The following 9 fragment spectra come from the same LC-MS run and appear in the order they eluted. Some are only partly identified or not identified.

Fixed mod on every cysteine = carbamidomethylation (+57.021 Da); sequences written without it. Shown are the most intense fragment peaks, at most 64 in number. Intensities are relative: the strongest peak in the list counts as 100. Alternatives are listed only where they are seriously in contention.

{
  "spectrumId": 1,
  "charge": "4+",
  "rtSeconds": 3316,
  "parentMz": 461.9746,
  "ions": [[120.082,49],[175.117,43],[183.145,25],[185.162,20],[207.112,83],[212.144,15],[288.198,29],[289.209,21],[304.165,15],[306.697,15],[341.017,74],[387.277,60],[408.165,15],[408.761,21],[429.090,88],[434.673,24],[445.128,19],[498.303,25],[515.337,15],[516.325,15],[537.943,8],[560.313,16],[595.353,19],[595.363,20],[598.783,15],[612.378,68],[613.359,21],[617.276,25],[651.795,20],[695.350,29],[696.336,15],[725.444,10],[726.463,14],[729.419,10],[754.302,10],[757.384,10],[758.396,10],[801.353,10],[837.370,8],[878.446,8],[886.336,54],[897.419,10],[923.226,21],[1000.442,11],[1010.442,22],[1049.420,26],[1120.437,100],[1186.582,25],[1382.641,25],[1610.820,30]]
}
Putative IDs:
- SFPLVDGHNDLPQVLR and a calcium ion in place of two protons (+37.947 Da), position not fixed by the fragments (90%)
Organism: Pan troglodytes
Interpreted peaks: 120.08 (immonium F); 175.12 (y1); 207.11 (a2); 288.20 (y2); 304.17 (a3); 306.70 (y5++); 387.28 (y3); 498.30 (y4-NH3); 515.34 (y4); 595.35 (y5-NH3); 612.38 (y5); 617.28 (b11++); 757.38 (y13++); 878.45 (y7); 1120.44 (b10); 1186.58 (y10); 1382.64 (y12-H2O); 1610.82 (y14)

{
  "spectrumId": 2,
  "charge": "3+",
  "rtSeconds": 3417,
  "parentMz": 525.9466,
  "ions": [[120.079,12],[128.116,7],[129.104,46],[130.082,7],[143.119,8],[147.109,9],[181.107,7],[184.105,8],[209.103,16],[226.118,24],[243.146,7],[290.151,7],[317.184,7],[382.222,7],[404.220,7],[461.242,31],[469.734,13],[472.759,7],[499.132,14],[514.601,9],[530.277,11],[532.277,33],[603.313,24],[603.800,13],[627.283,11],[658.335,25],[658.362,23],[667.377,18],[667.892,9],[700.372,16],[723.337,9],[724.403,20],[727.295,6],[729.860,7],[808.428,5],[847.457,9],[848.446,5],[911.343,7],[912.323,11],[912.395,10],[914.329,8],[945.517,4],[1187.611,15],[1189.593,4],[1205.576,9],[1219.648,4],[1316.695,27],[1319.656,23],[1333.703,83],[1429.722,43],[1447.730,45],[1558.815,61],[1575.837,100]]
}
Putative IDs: unknown

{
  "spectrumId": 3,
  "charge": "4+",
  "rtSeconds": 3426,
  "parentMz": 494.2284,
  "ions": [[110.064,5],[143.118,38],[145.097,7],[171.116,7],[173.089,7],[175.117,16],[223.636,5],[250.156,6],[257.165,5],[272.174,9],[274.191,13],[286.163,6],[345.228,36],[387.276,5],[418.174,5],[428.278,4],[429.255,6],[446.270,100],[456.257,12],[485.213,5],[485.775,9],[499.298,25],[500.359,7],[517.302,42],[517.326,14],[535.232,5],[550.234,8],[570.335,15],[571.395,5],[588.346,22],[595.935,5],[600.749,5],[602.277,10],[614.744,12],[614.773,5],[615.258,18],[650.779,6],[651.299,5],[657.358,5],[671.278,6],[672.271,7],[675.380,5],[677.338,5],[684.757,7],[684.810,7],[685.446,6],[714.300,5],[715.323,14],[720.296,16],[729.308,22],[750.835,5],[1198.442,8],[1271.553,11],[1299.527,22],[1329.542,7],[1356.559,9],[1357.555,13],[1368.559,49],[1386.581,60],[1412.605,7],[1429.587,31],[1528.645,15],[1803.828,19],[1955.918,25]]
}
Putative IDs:
- AVLDVFEEGTEASAATAVR with a calcium ion in place of two protons (+37.947 Da) (unlocalised) (90%)
Interpreted peaks: 143.12 (a2); 171.12 (b2); 175.12 (y1); 223.64 (y4++); 250.16 (y5-H2O++); 257.17 (y2-NH3); 274.19 (y2); 286.16 (y6-NH3++); 345.23 (y3); 446.27 (y4); 499.30 (y5-H2O); 517.30 (y5); 570.34 (y6-H2O); 588.35 (y6); 657.36 (y7-H2O); 675.38 (y7); 1271.55 (a12); 1299.53 (b12); 1329.54 (y13); 1368.56 (b13-H2O); 1386.58 (b13); 1528.65 (b15); 1803.83 (y17)

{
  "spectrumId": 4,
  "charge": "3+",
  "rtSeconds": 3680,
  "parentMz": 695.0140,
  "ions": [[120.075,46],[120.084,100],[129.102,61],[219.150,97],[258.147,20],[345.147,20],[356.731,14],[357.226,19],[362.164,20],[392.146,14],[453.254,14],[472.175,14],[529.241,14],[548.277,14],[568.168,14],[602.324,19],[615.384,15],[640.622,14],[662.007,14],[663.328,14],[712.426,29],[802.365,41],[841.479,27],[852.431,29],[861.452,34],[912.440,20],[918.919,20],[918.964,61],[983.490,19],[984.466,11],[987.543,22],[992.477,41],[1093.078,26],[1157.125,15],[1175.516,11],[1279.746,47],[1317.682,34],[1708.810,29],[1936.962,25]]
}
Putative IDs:
- VFDEFKPLVEEPQNLIK with a potassium ion in place of a proton (+37.956 Da) (unlocalised) (90%)
Interpreted peaks: 120.08 (immonium F); 129.10 (y1-H2O); 219.15 (a2); 362.16 (b3); 548.28 (b9-H2O++); 615.38 (y5); 712.43 (y6); 841.48 (y7); 852.43 (y14-H2O++); 861.45 (y14++); 912.44 (b15++); 918.96 (y15++); 983.49 (y16-H2O++); 992.48 (y16++); 1279.75 (y11); 1936.96 (b16)

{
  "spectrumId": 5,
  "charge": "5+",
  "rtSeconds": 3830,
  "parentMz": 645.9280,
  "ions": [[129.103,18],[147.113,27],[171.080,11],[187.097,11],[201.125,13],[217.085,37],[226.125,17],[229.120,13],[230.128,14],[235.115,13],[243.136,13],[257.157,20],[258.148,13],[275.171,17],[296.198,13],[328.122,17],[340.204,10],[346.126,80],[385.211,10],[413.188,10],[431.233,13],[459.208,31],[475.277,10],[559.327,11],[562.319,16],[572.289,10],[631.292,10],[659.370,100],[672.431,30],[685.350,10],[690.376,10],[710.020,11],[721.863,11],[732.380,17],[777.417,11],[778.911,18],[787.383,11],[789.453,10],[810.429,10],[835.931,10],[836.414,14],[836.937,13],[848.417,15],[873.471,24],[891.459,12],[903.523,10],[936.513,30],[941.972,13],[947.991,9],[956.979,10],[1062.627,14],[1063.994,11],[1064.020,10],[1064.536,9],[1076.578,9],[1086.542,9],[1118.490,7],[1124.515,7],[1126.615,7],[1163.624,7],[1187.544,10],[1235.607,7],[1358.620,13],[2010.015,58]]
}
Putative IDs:
- TDELPQLVTLPHPNLHGPEILDVPSTVQK plus a calcium ion in place of two protons (+37.947 Da), site not determined (40%)
Interpreted peaks: 129.10 (y1-H2O); 147.11 (y1); 217.09 (b2); 258.15 (y2-NH3); 275.17 (y2); 346.13 (b3); 385.21 (int VPST); 459.21 (b4); 562.32 (y5); 659.37 (y6); 810.43 (y22+++); 835.93 (y15++); 873.47 (y8); 1064.02 (b19++)

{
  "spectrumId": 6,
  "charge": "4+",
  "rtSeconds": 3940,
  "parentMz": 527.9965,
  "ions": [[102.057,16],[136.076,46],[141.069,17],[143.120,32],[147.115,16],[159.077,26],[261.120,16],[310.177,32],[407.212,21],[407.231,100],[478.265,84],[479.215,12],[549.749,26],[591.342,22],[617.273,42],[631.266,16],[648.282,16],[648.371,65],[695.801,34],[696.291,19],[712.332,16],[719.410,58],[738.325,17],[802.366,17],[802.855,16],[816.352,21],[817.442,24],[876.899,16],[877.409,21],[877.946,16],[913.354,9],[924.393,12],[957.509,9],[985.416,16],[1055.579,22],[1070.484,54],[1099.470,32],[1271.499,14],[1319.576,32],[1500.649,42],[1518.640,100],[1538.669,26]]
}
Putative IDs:
- ADAVTLDGGFIYEAGLAPYK and a calcium ion in place of two protons (+37.947 Da), position not fixed by the fragments (40%)
Interpreted peaks: 136.08 (immonium Y); 147.12 (y1); 159.08 (a2); 310.18 (y2); 407.23 (y3); 478.27 (y4); 591.34 (y5); 648.37 (y6); 719.41 (y7); 876.90 (y16++); 877.41 (y16++ 13C); 1500.65 (b15-H2O); 1518.64 (b15); 1538.67 (y14)

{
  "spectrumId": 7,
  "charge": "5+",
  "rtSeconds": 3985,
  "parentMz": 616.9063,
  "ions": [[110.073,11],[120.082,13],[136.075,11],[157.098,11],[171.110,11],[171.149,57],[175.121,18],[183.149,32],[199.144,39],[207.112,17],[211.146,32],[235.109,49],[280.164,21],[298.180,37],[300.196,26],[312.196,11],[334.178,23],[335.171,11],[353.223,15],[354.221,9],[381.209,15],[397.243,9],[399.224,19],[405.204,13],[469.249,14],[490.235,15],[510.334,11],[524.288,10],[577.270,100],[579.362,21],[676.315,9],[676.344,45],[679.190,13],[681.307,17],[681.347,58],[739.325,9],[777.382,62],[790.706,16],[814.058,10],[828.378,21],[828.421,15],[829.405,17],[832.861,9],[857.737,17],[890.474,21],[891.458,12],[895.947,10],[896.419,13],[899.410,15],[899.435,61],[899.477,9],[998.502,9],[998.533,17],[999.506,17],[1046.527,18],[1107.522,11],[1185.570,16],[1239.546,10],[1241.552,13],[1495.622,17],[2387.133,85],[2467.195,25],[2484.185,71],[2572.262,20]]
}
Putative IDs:
- VVTPLSPPTNLHLEANPDTGVLTVSWER with a calcium ion in place of two protons (+37.947 Da); the site is not settled (40%)
Interpreted peaks: 110.07 (immonium H); 157.10 (int GV); 171.15 (a2); 175.12 (y1); 183.15 (int PL-CO); 199.14 (b2); 211.15 (int PL); 300.20 (b3); 397.24 (b4); 399.22 (int TPLS); 490.24 (y3); 510.33 (b5); 577.27 (y4); 579.36 (b6-H2O); 676.34 (y5); 777.38 (y6); 857.74 (y23+++); 890.47 (y7); 1185.57 (y21-NH3++); 2387.13 (y21); 2467.20 (y22-NH3); 2484.19 (y22)

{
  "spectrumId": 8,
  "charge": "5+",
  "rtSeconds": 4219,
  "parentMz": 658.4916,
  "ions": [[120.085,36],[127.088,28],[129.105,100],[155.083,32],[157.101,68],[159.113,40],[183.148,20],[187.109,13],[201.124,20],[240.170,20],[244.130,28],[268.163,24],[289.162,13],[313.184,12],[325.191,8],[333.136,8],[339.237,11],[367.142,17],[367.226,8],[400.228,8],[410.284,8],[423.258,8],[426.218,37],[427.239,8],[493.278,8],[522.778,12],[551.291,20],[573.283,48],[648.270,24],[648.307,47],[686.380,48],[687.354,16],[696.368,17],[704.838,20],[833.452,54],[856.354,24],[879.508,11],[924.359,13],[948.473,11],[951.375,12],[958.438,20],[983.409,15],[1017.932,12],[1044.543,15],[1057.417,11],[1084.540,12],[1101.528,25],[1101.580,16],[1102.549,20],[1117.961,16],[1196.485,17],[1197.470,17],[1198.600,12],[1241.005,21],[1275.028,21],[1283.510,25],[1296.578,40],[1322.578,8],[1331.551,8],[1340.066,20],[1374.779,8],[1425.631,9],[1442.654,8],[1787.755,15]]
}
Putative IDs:
- GVSVGPILSSSASDIFCDNENGPNFLFHNR with a calcium ion in place of two protons (+37.947 Da); the site is not settled (40%)
Interpreted peaks: 129.11 (a2); 157.10 (b2); 244.13 (b3); 289.16 (y2); 325.19 (b4-H2O); 400.23 (b5); 426.22 (y3); 522.78 (y8++); 551.29 (y9++); 573.28 (y4); 686.38 (y5); 833.45 (y6); 879.51 (b10-H2O); 1044.54 (y8); 1084.54 (y9-NH3); 1101.58 (y9); 1196.49 (y20++); 1198.60 (y10-NH3); 1275.03 (y22-NH3++); 1283.51 (y22++); 1331.55 (y23-NH3++); 1340.07 (y23++)

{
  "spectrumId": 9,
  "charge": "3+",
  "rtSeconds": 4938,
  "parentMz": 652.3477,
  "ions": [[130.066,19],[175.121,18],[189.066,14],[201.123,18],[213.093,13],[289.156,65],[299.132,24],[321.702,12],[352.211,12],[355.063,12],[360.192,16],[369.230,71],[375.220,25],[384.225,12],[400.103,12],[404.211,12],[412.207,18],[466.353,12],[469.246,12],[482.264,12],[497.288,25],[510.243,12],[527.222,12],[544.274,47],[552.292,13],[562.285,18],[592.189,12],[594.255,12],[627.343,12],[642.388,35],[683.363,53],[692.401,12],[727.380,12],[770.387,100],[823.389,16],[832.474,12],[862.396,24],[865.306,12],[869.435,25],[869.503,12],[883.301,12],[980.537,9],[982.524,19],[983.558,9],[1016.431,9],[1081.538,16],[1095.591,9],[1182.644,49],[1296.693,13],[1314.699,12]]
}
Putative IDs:
- (fo)-FLATTPNSLLVSWQPPR (85%)
Interpreted peaks: 175.12 (y1); 201.12 (int SL); 289.16 (b2); 360.19 (b3); 369.23 (y3); 497.29 (y4); 544.27 (b5-H2O); 562.29 (b5); 683.36 (y5); 770.39 (y6); 1182.64 (y10); 1296.69 (y11)

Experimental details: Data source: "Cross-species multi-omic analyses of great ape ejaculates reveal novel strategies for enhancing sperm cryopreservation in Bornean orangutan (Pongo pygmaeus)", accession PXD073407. Organisms in this study: Pan troglodytes and Pongo pygmaeus. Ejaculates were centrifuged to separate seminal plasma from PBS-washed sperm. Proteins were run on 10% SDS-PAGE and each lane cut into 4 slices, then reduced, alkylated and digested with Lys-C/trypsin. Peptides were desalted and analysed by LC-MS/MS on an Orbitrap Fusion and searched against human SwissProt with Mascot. The sample: material: seminal plasma. Proteins were proteolysed with trypsin. Instrument of acquisition: Orbitrap Fusion.